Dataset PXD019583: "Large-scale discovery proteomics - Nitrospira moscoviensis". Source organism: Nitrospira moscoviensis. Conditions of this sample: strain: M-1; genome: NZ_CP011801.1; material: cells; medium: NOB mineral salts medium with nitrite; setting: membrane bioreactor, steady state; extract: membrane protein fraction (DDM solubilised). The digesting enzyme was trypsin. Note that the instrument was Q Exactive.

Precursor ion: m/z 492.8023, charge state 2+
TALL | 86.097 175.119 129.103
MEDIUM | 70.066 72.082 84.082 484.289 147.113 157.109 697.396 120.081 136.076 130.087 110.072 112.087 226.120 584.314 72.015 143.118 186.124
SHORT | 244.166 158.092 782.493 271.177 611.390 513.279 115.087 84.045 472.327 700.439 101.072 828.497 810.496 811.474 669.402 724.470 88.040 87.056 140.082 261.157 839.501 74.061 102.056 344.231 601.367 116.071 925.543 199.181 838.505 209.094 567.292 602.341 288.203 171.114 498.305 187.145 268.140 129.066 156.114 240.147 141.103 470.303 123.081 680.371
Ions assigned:
ion	m/z
y1	175.119
y2	288.203
y4	472.327
y5	601.367
y6	700.439
y7	828.497
b4	513.279
b5	584.314
b6	697.396
b7	810.496
y1-H2O	157.109
y1-NH3	158.092
y2-NH3	271.177
y7-NH3	811.474
b2-NH3	268.140
b5-NH3	567.292
b6-NH3	680.371
a6	669.402
a7	782.493
p-NH3++	484.289
V immonium	72.082
E-H2O immonium	84.045
L/I immonium	86.097
Q immonium	101.072
E immonium	102.056
R-NH3 immonium	112.087
Proposed sequence: RQVEALLR 0.99
Modifications: none | Elemental formula: C42H77N15O12 | Explained intensity: 51% | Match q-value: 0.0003